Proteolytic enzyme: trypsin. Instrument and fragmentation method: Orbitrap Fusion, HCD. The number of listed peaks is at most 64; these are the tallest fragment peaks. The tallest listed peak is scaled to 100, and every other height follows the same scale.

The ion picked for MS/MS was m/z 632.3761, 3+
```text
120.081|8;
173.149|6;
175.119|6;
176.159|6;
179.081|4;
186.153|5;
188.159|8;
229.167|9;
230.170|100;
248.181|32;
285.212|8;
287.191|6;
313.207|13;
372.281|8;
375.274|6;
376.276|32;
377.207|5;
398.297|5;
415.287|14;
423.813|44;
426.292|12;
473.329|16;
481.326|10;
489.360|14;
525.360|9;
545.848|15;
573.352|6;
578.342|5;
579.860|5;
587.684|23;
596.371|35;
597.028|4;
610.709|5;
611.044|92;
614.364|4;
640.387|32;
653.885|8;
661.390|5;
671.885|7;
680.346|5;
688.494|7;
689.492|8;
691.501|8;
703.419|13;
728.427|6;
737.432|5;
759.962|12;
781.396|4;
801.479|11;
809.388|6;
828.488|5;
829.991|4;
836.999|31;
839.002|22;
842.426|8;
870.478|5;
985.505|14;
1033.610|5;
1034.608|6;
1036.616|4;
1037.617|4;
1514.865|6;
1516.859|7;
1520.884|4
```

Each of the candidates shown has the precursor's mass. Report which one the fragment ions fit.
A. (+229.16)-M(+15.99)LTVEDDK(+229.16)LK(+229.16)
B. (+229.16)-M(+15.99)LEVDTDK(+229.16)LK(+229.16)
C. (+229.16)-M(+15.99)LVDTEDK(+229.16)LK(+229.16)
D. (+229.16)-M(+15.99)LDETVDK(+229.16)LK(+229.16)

C, sequence (+229.16)-M(+15.99)LVDTEDK(+229.16)LK(+229.16).

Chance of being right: 99%
Assigned peaks: 230.170 intact tag, 376.276 y1, 377.207 b1, 423.813 y3++, 426.292 b2-CH4SO, 481.326 y4++, 489.360 y2, 525.360 b3-CH4SO, 545.848 y5++, 596.371 y6++, 611.044 precursor-CH4SO+++, 640.387 b4-CH4SO, 653.885 y7++, 703.419 y8++, 759.962 y9++, 870.478 b6-CH4SO, 985.505 b7-CH4SO